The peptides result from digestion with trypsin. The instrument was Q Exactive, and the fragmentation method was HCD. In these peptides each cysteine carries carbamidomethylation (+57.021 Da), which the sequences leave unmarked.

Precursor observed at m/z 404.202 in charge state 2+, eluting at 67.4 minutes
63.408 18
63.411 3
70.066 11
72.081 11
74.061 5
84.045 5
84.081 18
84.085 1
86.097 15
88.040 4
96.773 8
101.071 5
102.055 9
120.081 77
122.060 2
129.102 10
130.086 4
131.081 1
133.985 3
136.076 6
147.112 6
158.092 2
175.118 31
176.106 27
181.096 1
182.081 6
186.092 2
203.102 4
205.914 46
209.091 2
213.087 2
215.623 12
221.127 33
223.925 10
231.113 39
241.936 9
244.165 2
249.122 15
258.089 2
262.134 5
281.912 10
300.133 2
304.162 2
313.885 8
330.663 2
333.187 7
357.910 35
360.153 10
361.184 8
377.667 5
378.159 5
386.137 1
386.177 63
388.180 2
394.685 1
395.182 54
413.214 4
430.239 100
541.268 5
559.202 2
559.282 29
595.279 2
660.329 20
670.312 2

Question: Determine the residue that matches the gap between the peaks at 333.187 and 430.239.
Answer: Difference 97.052, in line with proline (P) (residue mass 97.053).

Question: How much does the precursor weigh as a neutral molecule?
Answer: The m/z less the proton mass (1.00728), all multiplied by 2, is 806.389 Da.

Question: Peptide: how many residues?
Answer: 7 residues in total.

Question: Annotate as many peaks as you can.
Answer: {"70.07": "Imm-P", "74.06": "Imm-T", "84.05": "Imm-E-H2O", "102.06": "Imm-E", "120.08": "Imm-F", "158.09": "y1-NH3", "175.12": "y1", "215.62": "y4^2", "221.13": "a2", "231.11": "b2-H2O", "249.12": "b2", "333.19": "y3", "360.15": "b3-H2O", "413.21": "y4-NH3", "430.24": "y4", "541.27": "y5-H2O", "559.28": "y5", "660.33": "y6"}

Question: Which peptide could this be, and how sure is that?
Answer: FTEPGTR (0.98)

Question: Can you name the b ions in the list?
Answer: b2.